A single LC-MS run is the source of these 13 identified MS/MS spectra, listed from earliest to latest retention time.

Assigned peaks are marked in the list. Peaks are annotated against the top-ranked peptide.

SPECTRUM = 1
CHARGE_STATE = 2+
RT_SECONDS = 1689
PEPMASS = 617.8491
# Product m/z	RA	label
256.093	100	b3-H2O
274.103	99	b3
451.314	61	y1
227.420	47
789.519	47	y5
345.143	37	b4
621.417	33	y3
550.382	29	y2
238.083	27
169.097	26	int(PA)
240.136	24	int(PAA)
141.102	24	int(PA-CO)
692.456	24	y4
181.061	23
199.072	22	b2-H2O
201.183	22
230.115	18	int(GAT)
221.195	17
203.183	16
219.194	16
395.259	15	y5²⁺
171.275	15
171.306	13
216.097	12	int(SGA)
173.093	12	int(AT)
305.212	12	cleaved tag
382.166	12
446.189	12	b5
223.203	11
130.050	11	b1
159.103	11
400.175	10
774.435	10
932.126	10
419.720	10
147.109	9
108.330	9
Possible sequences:
1) [Acetyl]-SSGATPAAVK[iTRAQ8plex] (very high)
Formula: C46[13C]7H91N14[15N]O18; Precursor neutral mass: 1233.684 Da

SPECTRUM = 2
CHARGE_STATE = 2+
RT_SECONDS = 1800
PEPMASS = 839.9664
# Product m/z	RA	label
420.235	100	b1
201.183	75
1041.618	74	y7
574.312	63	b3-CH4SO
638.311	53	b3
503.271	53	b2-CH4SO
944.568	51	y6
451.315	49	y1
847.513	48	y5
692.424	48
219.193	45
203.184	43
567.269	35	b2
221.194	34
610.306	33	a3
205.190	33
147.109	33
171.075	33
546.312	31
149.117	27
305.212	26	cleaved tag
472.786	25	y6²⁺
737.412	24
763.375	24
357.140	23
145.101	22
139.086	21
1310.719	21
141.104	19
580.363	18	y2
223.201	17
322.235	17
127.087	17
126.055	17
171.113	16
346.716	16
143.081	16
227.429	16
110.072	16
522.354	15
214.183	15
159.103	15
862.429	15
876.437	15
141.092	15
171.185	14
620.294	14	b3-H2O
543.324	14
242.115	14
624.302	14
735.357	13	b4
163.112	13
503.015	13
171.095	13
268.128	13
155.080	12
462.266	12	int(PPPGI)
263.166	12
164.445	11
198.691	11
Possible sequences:
1) [iTRAQ8plex]-DM[Oxidation]APPPGIEK[iTRAQ8plex] (very high)
Formula: C60[13C]14H123N17[15N]2O22S; Precursor neutral mass: 1677.918 Da

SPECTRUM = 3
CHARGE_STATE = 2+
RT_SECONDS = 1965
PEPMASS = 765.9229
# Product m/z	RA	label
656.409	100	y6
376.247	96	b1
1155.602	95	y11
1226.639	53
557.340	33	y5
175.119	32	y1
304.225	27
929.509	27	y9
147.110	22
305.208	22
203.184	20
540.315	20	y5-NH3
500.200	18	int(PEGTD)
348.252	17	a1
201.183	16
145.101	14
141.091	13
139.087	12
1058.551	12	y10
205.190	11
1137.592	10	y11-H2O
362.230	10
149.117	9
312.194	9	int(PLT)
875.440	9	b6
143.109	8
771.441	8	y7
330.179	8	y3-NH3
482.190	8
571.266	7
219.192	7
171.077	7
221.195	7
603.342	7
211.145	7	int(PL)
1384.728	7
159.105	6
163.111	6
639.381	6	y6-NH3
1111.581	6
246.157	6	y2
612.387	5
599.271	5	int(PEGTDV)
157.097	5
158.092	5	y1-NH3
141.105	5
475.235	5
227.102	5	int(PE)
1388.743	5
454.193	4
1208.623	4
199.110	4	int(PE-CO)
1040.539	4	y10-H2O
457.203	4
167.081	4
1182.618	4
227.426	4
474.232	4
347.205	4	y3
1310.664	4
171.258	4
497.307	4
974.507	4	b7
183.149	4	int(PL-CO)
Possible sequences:
1) [iTRAQ8plex]-APEGTDVPLTAR (very high)
Formula: C59[13C]7H111N18[15N]O22; Precursor neutral mass: 1529.831 Da

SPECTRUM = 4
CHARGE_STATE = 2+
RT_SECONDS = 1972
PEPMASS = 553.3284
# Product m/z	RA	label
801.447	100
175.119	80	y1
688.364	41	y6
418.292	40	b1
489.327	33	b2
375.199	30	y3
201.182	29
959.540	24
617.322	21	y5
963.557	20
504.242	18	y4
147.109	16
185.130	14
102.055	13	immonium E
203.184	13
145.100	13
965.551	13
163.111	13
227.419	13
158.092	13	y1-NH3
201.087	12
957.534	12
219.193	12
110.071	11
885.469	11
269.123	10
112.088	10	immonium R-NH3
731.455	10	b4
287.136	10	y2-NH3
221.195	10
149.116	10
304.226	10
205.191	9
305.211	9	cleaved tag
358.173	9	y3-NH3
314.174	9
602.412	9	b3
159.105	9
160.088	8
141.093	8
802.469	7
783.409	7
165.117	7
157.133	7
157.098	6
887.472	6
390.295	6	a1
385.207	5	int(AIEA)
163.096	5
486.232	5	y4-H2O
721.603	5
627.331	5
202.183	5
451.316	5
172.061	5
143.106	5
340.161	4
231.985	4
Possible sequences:
1) [iTRAQ8plex]-LAIEAER (high)
Formula: C41[13C]7H84N13[15N]O15; Precursor neutral mass: 1104.642 Da

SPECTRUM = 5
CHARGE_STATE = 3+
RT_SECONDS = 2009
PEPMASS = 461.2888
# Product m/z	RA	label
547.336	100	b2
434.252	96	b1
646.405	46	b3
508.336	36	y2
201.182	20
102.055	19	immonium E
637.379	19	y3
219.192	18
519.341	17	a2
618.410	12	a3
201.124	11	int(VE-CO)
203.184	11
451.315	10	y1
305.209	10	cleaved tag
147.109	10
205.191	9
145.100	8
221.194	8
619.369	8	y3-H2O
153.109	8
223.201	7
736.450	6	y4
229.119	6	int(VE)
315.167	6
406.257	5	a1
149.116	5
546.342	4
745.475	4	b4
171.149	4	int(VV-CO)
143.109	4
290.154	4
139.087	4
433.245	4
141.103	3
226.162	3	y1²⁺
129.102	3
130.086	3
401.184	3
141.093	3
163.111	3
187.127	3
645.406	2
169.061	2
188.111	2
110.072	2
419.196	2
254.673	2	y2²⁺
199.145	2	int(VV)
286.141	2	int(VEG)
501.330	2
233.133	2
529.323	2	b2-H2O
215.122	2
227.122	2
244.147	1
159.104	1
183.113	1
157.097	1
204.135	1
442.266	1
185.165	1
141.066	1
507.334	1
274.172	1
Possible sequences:
1) [iTRAQ8plex]-ELVVEGK[iTRAQ8plex] (very high)
Formula: C48[13C]14H108N14[15N]2O18; Precursor neutral mass: 1380.845 Da

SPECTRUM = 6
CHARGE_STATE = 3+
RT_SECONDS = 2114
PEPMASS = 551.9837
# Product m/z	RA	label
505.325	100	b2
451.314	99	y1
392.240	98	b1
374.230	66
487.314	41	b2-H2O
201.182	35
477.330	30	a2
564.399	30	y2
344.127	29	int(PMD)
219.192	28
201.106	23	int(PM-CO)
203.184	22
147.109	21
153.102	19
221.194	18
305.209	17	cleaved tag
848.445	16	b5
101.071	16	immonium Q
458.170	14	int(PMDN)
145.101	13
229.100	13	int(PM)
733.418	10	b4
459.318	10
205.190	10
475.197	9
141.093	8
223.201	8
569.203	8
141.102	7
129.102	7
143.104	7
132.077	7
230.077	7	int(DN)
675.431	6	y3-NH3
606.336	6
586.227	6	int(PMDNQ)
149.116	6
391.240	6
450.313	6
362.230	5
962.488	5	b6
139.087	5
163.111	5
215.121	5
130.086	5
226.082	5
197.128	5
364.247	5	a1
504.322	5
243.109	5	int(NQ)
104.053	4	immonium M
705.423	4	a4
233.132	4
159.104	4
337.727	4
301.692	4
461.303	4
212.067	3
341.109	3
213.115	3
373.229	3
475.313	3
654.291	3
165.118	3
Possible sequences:
1) [iTRAQ8plex]-SIPMDNQIK[iTRAQ8plex] (very high)
Formula: C58[13C]14H124N18[15N]2O21S; Precursor neutral mass: 1652.929 Da

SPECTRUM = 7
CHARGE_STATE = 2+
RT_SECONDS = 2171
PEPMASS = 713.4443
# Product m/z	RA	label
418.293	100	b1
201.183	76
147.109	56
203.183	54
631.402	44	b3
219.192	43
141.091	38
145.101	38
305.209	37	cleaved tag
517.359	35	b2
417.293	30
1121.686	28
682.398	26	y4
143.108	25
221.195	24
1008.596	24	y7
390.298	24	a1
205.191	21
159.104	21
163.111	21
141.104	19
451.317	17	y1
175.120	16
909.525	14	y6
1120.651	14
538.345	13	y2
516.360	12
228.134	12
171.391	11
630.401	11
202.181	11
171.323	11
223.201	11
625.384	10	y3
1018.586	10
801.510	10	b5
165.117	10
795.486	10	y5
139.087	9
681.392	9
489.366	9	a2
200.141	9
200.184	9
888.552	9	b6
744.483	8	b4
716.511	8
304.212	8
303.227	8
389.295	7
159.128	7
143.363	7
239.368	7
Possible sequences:
1) [iTRAQ8plex]-IVNLGSSK[iTRAQ8plex] (very high)
Formula: C49[13C]14H112N16[15N]2O18; Precursor neutral mass: 1424.874 Da

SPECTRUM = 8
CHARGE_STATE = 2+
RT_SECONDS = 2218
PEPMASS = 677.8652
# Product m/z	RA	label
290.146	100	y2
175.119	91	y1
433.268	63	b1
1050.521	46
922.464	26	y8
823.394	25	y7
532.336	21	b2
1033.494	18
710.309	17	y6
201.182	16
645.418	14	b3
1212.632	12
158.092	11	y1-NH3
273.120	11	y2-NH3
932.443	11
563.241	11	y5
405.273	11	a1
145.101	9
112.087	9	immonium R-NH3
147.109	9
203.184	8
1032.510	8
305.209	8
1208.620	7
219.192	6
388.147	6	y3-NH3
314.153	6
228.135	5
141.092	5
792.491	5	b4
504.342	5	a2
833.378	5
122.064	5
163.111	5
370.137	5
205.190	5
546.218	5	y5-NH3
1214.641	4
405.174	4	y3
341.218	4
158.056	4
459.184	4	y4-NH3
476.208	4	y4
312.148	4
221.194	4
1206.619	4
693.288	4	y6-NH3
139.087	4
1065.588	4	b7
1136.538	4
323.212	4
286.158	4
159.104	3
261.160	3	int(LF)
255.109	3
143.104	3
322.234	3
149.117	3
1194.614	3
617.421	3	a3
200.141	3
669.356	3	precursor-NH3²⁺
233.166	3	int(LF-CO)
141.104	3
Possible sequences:
1) [iTRAQ8plex]-QVLFSADDR (very high)
Formula: C52[13C]7H95N16[15N]O19; Precursor neutral mass: 1353.716 Da

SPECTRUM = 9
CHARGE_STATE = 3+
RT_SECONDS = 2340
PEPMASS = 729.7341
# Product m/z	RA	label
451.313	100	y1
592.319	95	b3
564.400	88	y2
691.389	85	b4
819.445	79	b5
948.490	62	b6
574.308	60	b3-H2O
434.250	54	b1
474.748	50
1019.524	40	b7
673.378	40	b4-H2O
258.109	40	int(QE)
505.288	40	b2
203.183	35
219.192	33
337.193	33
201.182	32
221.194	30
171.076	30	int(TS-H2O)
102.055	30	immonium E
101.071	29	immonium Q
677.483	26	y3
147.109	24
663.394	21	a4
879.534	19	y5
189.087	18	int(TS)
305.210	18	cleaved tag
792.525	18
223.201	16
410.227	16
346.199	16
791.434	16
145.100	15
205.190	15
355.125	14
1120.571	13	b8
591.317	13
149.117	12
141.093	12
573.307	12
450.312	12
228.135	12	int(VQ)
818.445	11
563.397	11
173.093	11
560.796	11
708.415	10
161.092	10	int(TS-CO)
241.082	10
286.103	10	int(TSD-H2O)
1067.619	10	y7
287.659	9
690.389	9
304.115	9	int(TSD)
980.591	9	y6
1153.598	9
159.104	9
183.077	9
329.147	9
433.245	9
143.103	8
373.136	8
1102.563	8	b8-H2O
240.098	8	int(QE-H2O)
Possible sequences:
1) [iTRAQ8plex]-EASVQEATSTSDILK[iTRAQ8plex] (very high)
Formula: C79[13C]14H159N23[15N]2O34; Precursor neutral mass: 2186.180 Da

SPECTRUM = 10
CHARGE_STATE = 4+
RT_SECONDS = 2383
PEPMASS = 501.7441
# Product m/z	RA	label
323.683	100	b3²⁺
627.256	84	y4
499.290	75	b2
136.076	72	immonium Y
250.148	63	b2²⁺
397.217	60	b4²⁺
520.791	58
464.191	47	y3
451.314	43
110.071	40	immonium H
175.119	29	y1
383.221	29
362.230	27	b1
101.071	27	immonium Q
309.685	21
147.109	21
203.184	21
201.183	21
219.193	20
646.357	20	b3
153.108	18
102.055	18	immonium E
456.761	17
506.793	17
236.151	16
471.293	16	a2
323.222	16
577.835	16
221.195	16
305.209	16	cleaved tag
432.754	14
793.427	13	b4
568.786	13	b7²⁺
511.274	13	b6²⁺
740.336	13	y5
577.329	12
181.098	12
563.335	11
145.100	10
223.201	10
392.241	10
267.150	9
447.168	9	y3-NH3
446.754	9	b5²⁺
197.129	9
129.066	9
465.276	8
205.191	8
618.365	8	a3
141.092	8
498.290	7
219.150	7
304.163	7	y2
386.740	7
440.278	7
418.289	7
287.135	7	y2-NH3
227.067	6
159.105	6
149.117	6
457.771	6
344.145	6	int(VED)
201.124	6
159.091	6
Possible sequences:
1) [iTRAQ8plex]-GHFFVEDQIYC[Carbamidomethyl]ER (very high)
Formula: C83[13C]7H130N23[15N]O26S; Precursor neutral mass: 2002.947 Da

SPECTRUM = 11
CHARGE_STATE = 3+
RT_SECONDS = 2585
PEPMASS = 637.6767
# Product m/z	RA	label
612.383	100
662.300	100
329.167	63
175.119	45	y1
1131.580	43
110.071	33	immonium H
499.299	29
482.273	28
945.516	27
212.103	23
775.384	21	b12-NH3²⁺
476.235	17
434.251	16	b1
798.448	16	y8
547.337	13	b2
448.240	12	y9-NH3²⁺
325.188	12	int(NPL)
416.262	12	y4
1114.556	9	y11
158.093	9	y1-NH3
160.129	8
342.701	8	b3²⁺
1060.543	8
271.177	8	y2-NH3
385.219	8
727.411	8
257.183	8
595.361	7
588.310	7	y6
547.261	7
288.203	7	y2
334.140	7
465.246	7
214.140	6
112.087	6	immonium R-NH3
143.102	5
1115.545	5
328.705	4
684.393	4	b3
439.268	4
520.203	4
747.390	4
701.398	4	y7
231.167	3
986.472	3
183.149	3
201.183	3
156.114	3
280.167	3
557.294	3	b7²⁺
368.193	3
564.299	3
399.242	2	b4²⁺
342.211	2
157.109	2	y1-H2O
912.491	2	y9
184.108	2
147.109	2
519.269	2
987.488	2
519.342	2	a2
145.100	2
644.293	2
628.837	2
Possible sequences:
1) [iTRAQ8plex]-ELHLSDNPLGDAGLR (very high)
Formula: C75[13C]7H135N24[15N]O27; Precursor neutral mass: 1910.008 Da

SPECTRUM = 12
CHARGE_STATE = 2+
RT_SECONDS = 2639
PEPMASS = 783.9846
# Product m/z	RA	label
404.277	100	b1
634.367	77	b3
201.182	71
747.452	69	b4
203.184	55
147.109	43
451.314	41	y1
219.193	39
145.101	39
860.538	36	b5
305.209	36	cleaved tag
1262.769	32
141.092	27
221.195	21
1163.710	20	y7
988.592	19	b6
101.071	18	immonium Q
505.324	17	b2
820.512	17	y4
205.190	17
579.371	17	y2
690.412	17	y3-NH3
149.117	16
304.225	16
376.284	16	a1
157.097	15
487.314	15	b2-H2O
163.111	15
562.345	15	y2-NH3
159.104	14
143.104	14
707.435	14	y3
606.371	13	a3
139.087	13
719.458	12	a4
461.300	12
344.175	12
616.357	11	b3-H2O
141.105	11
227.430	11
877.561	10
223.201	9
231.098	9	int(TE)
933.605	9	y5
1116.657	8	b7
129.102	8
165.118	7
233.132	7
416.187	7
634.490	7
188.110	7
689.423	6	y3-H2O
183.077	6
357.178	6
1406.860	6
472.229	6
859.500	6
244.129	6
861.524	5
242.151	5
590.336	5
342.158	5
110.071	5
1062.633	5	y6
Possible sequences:
1) [iTRAQ8plex]-VTELLQQK[iTRAQ8plex] (very high)
Formula: C56[13C]14H123N17[15N]2O20; Precursor neutral mass: 1565.955 Da

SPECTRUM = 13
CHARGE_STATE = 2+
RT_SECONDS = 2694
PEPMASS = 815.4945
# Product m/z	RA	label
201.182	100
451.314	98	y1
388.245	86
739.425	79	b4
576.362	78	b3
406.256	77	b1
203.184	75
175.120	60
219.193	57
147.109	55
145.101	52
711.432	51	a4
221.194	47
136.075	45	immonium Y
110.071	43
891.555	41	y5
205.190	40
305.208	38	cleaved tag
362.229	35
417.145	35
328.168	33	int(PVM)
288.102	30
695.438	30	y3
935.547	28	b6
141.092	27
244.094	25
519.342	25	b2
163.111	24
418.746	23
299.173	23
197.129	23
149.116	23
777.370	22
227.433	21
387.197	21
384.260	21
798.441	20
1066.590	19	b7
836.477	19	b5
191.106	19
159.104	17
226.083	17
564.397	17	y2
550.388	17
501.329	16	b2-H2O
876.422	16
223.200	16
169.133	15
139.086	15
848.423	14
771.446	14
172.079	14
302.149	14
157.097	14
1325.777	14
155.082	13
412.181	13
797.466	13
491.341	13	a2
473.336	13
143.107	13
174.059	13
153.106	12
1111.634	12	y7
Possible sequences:
1) [iTRAQ8plex]-TIGYPVMIK[iTRAQ8plex] (very high)
Formula: C62[13C]14H128N16[15N]2O18S; Precursor neutral mass: 1628.974 Da

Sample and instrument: The sample analysed here came from Capra hircus. Recorded for this sample: strain: Anhui white goat; material: ovary; itraq mix: prepubertal and pubertal ovaries. Protein cleavage by trypsin. Measurements were performed with Q Exactive HF as the instrument.